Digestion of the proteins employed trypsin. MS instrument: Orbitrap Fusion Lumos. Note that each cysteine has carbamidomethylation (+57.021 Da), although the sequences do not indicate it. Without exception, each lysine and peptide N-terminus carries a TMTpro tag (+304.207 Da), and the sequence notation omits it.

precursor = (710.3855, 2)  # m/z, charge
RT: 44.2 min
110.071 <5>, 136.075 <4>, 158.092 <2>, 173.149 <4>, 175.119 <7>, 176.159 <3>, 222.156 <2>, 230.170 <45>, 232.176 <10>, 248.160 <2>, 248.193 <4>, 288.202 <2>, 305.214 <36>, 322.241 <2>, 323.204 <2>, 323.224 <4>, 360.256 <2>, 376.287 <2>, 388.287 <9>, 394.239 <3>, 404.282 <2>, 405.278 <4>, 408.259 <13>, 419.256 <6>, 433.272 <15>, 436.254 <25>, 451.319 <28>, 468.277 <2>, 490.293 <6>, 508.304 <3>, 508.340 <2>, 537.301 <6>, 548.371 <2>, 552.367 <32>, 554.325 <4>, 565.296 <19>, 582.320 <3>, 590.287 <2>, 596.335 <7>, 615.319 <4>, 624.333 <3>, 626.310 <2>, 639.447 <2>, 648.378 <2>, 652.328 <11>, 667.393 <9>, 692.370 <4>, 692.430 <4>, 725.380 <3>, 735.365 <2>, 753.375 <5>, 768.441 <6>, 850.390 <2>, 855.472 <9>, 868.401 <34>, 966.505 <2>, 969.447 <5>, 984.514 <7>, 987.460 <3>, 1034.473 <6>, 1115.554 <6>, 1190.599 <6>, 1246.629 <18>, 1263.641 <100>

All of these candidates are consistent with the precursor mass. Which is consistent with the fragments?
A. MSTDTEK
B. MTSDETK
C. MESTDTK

The answer is MESTDTK, option C. The b and y ion matches total 5 for A, 8 for B and 12 for C.

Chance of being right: 99%
Annotated peaks:
m/z 451.319: y1
m/z 552.367: y2
m/z 667.393: y3
m/z 768.441: y4
m/z 855.472: y5
m/z 984.514: y6
m/z 436.254: b1
m/z 565.296: b2
m/z 652.328: b3
m/z 753.375: b4
m/z 868.401: b5
m/z 969.447: b6
m/z 966.505: y6-H2O
m/z 735.365: b4-H2O
m/z 850.390: b5-H2O
m/z 408.259: a1
m/z 537.301: a2
m/z 624.333: a3
m/z 725.380: a4
m/z 305.214: cleaved tag